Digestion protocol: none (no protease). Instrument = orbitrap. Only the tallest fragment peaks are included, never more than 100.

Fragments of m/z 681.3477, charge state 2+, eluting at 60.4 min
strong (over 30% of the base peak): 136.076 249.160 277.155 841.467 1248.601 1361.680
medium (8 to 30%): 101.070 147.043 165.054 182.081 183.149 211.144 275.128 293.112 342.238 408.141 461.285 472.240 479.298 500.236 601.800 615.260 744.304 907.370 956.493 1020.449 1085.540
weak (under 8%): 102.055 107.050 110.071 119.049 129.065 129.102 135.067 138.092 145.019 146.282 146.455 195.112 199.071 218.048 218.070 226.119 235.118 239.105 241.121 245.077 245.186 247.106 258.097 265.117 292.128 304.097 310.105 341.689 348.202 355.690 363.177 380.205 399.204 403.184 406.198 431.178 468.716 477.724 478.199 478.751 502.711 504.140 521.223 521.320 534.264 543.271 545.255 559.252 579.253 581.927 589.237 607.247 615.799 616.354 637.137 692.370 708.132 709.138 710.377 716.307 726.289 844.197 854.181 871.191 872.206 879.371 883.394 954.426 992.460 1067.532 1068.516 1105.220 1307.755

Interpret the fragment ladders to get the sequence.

Precursor neutral mass is 1360.681 Da (m/z 681.3477, charge state 2+).

y series, C-terminal end first, starting from the mass of water plus a proton (19.018):
y2 245.186: +226.168 = possibly L/I + L/I
y3 342.238: +97.052 = P
y4 479.298: +137.060 = H
y5 616.354: +137.056 = H
y7 841.467: +225.113 = maybe P + Q; order not shown
y8 956.493: +115.026 = D
y9 1085.540: +129.047 = E
y10 1248.601: +163.061 = Y
Remaining mass between the last y ion and MH+: 113.09 = L/I

Beginning at a proton (1.007), read the b ions from the N-terminus:
b2 277.155: +276.148 = maybe L/I + Y; order not shown
b3 406.198: +129.043 = E
b4 521.223: +115.025 = D
b? 883.394: +362.171 = unidentified residues
b? 1020.449: +137.055 = H
From the final b ion to the whole peptide (MH+ minus water): 323.23 = unidentified residues

That gives LYED<225.113>HHP<226.168>; these steps do not settle the rest. L is written for L/I.

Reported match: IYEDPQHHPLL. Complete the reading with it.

PQ weighs 225.111, for the gap of 225.113.
LL weighs 226.168, for the gap of 226.168.
Total: 1360.678 Da calculated, 1360.681 Da from the precursor.

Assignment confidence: 99%
Interpreted peaks: 245.19: y2, 342.24: y3, 479.30: y4, 616.35: y5, 841.47: y7, 956.49: y8, 478.75: y8^2, 1085.54: y9, 543.27: y9^2, 1248.60: y10, 277.16: b2, 406.20: b3, 521.22: b4, 883.39: b7, 1020.45: b8, 559.25: b9^2, 615.80: b10^2, 461.29: y4-18, 1067.53: y9-18, 1068.52: y9-17, 534.26: y9-18^2, 249.16: a2, 992.46: a8, 1361.68: p, 183.15: PL-28 internal, 211.14: PL internal, 226.12: PQ internal, 235.12: HP internal, 245.08: ED internal, 265.12: YE-28 internal, 293.11: YE internal, 348.20: HPL internal, 363.18: PQH internal, 403.18: QHH internal, 408.14: YED internal, 500.24: PQHH internal, 710.38: PQHHPL internal, 101.07: Imm-Q, 102.06: Imm-E, 110.07: Imm-H, 136.08: Imm-Y